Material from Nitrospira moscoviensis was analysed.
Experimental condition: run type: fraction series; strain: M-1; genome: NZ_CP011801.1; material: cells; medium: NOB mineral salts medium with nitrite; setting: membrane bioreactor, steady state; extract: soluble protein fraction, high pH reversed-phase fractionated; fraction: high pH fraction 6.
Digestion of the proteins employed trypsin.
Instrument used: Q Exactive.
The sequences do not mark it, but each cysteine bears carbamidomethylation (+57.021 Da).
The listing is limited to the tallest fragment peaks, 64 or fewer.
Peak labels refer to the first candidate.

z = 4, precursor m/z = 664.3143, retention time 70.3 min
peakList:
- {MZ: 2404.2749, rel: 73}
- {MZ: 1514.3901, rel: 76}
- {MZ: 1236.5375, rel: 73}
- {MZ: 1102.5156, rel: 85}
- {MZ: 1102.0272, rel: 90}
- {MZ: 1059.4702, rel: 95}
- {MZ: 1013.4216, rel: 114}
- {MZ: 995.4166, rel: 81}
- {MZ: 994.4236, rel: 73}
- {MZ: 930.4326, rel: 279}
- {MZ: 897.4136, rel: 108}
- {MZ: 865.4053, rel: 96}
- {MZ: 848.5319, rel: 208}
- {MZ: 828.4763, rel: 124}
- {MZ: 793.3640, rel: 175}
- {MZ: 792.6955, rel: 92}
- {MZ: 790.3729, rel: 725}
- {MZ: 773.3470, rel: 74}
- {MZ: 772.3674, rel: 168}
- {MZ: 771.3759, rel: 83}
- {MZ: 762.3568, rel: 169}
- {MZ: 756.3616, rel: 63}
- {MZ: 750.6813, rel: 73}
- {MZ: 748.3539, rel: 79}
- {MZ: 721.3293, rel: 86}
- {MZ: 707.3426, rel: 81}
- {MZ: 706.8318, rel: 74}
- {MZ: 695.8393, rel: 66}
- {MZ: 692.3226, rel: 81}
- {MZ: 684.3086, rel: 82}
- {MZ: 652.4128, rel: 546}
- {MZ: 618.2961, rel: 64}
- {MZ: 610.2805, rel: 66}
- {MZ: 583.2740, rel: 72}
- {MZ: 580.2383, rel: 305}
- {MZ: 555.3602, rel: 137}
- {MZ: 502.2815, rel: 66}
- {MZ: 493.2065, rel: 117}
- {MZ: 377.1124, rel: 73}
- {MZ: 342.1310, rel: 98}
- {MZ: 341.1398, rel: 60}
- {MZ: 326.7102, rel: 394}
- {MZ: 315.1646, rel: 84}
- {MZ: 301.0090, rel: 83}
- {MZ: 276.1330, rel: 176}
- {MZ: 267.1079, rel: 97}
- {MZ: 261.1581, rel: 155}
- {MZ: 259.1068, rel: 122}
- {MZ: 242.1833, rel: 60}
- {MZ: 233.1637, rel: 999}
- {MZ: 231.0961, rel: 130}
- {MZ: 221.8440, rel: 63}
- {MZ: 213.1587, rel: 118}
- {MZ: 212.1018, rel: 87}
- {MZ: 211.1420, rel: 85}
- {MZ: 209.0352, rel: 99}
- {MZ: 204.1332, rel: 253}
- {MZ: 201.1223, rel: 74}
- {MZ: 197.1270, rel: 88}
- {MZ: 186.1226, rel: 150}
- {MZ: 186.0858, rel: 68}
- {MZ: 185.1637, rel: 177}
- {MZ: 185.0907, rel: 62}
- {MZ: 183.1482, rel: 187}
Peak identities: y2-H2O = 186.1226; y2 = 204.1332; a2 = 233.1637; b2 = 261.1581; y3-H2O = 315.1646; int. SCE = 377.1124; y4 = 493.2065; y5 = 580.2383; y7-H2O = 772.3674; y7-NH3 = 773.3470; y7 = 790.3729; y15-CH4SO²⁺ = 865.4053; y15²⁺ = 897.4136; y9-CH4SO = 930.4326; y9 = 994.4236; y10-CH4SO = 1059.4702; y11 = 1236.5375
Sequence: LFQTELEHYEKLEGM(ox)PLSCEGK (90%)
Share of listed intensity explained: 42%
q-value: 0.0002
Residues whose order the peaks leave open: L1-F2, Q3-E7, H8-K11, L12-E13, G14-M15, P16-L17, C19-E20, G21-K22